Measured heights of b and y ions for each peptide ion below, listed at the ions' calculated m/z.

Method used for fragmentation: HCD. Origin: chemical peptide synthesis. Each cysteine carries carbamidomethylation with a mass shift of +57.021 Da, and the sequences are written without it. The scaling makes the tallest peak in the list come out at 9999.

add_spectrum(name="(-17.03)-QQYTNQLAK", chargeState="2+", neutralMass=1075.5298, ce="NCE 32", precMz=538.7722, peakList=[(147.113, 5698, "y1"), (218.150, 5898, "y2"), (240.098, 7201, "b2"), (331.234, 2500, "y3"), (403.161, 2300, "b3"), (419.227, 1400, "y7++"), (459.293, 1800, "y4"), (504.209, 1300, "b4"), (573.336, 6899, "y5"), (618.252, 600, "b5"), (674.383, 9999, "y6"), (746.310, 1700, "b6"), (837.446, 6298, "y7"), (859.394, 800, "b7")])

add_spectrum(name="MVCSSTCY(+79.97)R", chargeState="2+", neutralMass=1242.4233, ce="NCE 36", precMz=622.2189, peakList=[(175.119, 2400, "y1"), (231.116, 2900, "b2"), (391.147, 500, "b3"), (418.149, 1400, "y2"), (507.164, 300, "y7++"), (578.179, 2400, "y3"), (679.227, 4099, "y4"), (766.259, 7001, "y5"), (853.291, 9999, "y6"), (1013.322, 7997, "y7"), (1112.390, 1200, "y8")])

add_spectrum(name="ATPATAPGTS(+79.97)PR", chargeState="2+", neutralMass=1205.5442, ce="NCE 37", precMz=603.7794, peakList=[(173.092, 2400, "b2"), (175.119, 3701, "y1"), (270.145, 5000, "b3"), (272.172, 9999, "y2"), (341.182, 2099, "b4"), (347.650, 1400, "y6++"), (517.737, 700, "y10++"), (597.239, 1000, "y5"), (667.341, 2099, "b8"), (694.292, 7201, "y6"), (765.329, 1000, "y7"), (768.389, 4199, "b9"), (866.377, 2300, "y8"), (937.414, 1500, "y9"), (1034.467, 700, "y10")])

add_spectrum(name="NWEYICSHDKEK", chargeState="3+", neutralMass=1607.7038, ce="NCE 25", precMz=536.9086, peakList=[(147.113, 300, "y1"), (301.130, 1700, "b2"), (404.250, 200, "y3"), (430.172, 500, "b3"), (452.203, 500, "y7++"), (508.745, 900, "y8++"), (590.277, 3899, "y9++"), (654.798, 9999, "y10++"), (731.806, 100, "b11++"), (743.368, 200, "y6"), (747.838, 900, "y11++"), (903.399, 300, "y7")])

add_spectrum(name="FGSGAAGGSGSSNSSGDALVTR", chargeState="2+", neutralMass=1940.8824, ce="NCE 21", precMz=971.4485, peakList=[(175.119, 1300, "y1"), (276.167, 3999, "y2"), (375.235, 3701, "y3"), (420.188, 2199, "b5"), (488.319, 1600, "y4"), (491.225, 3300, "b6"), (548.246, 1200, "b7"), (559.356, 2800, "y5"), (605.268, 900, "b8"), (692.300, 1700, "b9"), (726.340, 700, "y16++"), (749.321, 1000, "b10"), (761.858, 3000, "y17++"), (797.377, 1800, "y18++"), (825.888, 3100, "y19++"), (836.353, 1000, "b11"), (869.404, 4699, "y20++"), (897.914, 2099, "y21++"), (905.469, 2400, "y9"), (923.385, 600, "b12"), (1019.512, 1800, "y10"), (1037.428, 1100, "b13"), (1106.544, 2900, "y11"), (1124.460, 600, "b14"), (1193.576, 2199, "y12"), (1211.492, 500, "b15"), (1250.597, 5000, "y13"), (1337.629, 3401, "y14"), (1383.541, 1999, "b17"), (1394.651, 3300, "y15"), (1451.672, 9999, "y16"), (1454.578, 800, "b18"), (1522.709, 4599, "y17"), (1567.662, 1600, "b19"), (1593.746, 300, "y18"), (1666.730, 1899, "b20"), (1767.778, 300, "b21")])

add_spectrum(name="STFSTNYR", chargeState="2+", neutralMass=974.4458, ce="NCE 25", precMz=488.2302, peakList=[(175.119, 400, "y1"), (189.087, 4299, "b2"), (336.155, 300, "b3"), (338.182, 500, "y2"), (394.190, 2800, "y6++"), (423.187, 300, "b4"), (444.714, 200, "y7++"), (452.225, 1000, "y3"), (553.273, 3701, "y4"), (640.305, 9398, "y5"), (787.373, 9999, "y6")])

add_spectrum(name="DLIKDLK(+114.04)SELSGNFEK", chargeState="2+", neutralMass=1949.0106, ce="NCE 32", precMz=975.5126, peakList=[(147.113, 2800, "y1"), (229.118, 6699, "b2"), (342.202, 2300, "b3"), (423.224, 1300, "y3"), (585.324, 5400, "b5"), (594.288, 2800, "y5"), (681.320, 4199, "y6"), (698.408, 2300, "b6"), (794.404, 2199, "y7"), (804.915, 7201, "y13++"), (837.938, 1700, "b14++"), (861.457, 2900, "y14++"), (923.447, 2199, "y8"), (940.546, 2900, "b7"), (1010.479, 9999, "y9"), (1252.617, 4699, "y10"), (1365.701, 3899, "y11"), (1480.728, 7402, "y12"), (1608.823, 2600, "y13")])

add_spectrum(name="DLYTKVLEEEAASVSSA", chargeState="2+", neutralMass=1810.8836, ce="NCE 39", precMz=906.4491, peakList=[(177.087, 5698, "y2"), (229.118, 9999, "b2"), (264.119, 4099, "y3"), (392.182, 5898, "b3"), (493.229, 5200, "b4"), (546.285, 900, "b9++"), (610.806, 1200, "b10++"), (621.324, 1600, "b5"), (720.393, 6000, "b6"), (725.359, 400, "b13++"), (833.477, 3501, "b7"), (962.519, 2199, "b8"), (1091.562, 2700, "b9"), (1220.604, 1500, "b10")])

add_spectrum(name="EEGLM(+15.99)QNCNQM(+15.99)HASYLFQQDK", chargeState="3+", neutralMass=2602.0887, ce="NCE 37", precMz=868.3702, peakList=[(147.113, 5307, "y1"), (259.092, 2715, "b2"), (262.140, 7406, "y2"), (316.114, 4567, "b3"), (390.198, 5556, "y3"), (429.198, 1111, "b4"), (518.257, 4074, "y4"), (618.804, 987, "y10++"), (665.325, 9999, "y5"), (692.322, 494, "y11++"), (778.409, 4196, "y6"), (813.372, 370, "y13++"), (893.388, 741, "y14++"), (941.473, 3086, "y7"), (950.409, 617, "y15++"), (1028.505, 6420, "y8"), (1099.542, 5185, "y9"), (1171.485, 617, "b19++"), (1236.601, 3210, "y10"), (1383.636, 1111, "y11")])